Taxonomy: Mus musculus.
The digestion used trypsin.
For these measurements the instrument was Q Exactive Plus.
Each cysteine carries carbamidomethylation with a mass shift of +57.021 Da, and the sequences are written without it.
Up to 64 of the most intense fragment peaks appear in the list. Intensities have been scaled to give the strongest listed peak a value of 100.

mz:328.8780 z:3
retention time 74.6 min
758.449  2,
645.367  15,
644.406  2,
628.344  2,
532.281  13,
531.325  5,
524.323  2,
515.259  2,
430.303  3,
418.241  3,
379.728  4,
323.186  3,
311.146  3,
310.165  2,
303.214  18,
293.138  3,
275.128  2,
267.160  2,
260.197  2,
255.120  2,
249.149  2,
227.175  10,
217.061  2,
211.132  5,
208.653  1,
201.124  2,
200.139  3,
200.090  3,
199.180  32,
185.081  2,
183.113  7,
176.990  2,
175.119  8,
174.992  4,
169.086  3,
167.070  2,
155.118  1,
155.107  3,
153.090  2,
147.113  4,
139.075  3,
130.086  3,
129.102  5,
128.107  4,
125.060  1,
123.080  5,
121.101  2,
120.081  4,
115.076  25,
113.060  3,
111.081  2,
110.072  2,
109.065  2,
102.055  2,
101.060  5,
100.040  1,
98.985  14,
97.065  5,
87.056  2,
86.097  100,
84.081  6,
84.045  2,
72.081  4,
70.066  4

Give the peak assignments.
175.119 y1
303.214 y2
418.241 y3
532.281 y4
645.367 y5
323.186 y5 2+
758.449 y6
379.728 y6 2+
227.175 b2
515.259 y4-NH3
628.344 y5-NH3
199.180 a2
84.081 imm. K-NH3
86.097 imm. L/I
87.056 imm. N

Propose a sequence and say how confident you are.
1. LLLLNDKR: firm, 99%

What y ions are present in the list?
y1, y2, y3, y4, y5 and y6.

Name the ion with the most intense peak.
That peak, m/z 86.097, is imm. L/I: the immonium ion of leucine or isoleucine.